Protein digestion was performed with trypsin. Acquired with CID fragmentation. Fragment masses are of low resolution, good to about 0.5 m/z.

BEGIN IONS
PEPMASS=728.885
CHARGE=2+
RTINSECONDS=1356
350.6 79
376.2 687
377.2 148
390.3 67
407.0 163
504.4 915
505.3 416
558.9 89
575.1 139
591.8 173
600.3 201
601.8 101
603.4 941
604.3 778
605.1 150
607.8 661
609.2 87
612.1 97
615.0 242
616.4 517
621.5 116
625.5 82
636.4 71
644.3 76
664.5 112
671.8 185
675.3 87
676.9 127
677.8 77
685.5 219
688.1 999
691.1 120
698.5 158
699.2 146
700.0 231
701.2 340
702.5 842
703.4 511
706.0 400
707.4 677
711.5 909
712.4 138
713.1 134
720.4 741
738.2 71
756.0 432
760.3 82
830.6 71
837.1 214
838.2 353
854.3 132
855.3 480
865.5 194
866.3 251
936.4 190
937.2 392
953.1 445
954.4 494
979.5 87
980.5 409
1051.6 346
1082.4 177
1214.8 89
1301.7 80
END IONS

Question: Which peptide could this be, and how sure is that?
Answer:
  DQYANYVVQK[TMT6plex] 0.99

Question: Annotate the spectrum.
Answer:
y1 376.2
y1 M+1 377.2
b3-NH3 390.3
b3 407.0
y2 504.4
y2 M+1 505.3
b5-NH3 575.1
y3 603.4
y8++ 607.8
y4-NH3 685.5
y4 702.5
b6-NH3 738.2
b7 854.3
y5 865.5
b8-NH3 936.4
y6 979.5

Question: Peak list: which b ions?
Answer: b3 and b7.

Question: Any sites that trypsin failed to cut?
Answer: There are none.

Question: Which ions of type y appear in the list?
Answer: y1, y2, y3, y4, y5, y6 and y8.